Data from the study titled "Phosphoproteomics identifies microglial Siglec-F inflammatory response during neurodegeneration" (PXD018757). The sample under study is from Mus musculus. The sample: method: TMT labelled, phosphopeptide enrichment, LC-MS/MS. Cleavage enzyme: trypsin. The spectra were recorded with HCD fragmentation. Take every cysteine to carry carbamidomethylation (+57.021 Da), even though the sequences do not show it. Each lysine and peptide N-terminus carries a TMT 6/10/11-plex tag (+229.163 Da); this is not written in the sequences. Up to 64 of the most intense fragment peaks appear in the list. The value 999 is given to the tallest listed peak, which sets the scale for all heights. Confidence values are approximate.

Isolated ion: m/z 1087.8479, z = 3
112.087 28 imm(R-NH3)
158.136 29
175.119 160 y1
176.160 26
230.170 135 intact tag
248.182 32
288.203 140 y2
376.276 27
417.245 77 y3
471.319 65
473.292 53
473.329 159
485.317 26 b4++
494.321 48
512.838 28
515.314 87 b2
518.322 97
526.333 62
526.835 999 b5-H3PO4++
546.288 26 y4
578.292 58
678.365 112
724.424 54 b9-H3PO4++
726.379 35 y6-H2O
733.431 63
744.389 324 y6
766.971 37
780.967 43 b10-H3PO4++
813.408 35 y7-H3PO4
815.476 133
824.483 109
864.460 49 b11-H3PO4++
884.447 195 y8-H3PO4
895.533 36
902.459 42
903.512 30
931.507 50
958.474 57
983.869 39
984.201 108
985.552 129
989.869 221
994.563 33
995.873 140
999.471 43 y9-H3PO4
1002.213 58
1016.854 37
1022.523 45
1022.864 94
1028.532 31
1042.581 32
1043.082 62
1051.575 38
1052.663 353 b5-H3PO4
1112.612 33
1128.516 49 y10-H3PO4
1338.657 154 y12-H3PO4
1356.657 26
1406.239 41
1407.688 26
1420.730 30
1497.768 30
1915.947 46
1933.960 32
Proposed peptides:
1. ERPKT[Phospho]PPSNLS[Phospho]PIEDAS[Phospho]PTEELR (prob. 0.98)
PTMs: phosphorylation on T5, phosphorylation on S11 and phosphorylation on S17 | Molecular formula: C125[13C]8H222N33[15N]2O53P3 | Monoisotopic mass: 3260.5174 Da | Error: +1.4 ppm | Cleavages seen: 7 of 22